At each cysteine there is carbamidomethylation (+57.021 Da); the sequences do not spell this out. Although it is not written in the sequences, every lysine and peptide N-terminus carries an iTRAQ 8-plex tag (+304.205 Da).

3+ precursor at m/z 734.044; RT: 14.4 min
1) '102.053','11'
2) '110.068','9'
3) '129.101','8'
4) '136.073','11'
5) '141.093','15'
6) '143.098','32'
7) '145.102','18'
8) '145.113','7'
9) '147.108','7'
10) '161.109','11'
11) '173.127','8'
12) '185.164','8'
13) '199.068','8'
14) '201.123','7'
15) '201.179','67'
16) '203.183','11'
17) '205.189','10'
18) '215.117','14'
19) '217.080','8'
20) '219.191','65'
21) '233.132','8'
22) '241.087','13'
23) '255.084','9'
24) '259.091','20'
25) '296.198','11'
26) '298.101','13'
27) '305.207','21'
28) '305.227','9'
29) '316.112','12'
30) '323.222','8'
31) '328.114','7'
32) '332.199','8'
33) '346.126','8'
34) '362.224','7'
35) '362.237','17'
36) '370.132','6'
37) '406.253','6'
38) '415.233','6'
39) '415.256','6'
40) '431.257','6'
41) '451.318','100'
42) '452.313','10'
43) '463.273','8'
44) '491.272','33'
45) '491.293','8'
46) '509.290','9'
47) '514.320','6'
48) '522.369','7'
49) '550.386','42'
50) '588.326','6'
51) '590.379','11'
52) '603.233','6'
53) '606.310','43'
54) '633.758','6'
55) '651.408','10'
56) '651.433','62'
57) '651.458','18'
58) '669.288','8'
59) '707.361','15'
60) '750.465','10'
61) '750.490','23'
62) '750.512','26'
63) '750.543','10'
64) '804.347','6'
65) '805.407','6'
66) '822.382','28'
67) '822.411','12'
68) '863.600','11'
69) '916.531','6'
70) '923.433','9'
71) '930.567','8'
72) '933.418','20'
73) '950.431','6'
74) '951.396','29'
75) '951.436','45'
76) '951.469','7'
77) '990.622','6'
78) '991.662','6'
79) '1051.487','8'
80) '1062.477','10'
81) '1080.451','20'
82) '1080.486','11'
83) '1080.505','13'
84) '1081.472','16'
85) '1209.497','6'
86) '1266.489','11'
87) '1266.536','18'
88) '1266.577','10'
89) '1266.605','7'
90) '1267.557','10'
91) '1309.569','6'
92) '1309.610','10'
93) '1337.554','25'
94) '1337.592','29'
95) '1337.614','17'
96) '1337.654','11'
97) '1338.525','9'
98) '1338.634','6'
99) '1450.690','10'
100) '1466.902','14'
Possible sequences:
- GEN(+0.98)ESEEQ(+0.98)GAIVTVK (prob. 98%)
Modifications: deamidation on N3 and deamidation on Q8 | Molecular formula: C79[13C]14H154N22[15N]2O36 | Share of listed intensity explained: 36% | Bonds covered: 13 of 14 | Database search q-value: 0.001 | Neutral mass: 2199.110 Da | Order not shown by the fragments: E4-S5
Fragment matches: 328.114 is internal ESE-H2O; 346.126 is internal ESE; 362.237 is b1; 451.318 is y1; 463.273 is a2; 491.272 is b2; 550.386 is y2; 606.310 is b3; 651.433 is y3; 750.512 is y4; 822.382 is b5; 863.600 is y5; 923.433 is a6; 933.418 is b6-H2O; 951.436 is b6; 991.662 is y7; 1080.451 is b7; 1209.497 is b8; 1266.536 is b9; 1309.569 is a10; 1337.554 is b10

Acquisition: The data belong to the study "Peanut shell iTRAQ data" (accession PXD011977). This one is from Arachis hypogaea. Sample details: run type: fraction series; material: shell; extract: high-pH reversed-phase peptide fraction; itraq channels: mixed treatment conditions. The sample was digested using trypsin. Measured on TripleTOF 5600.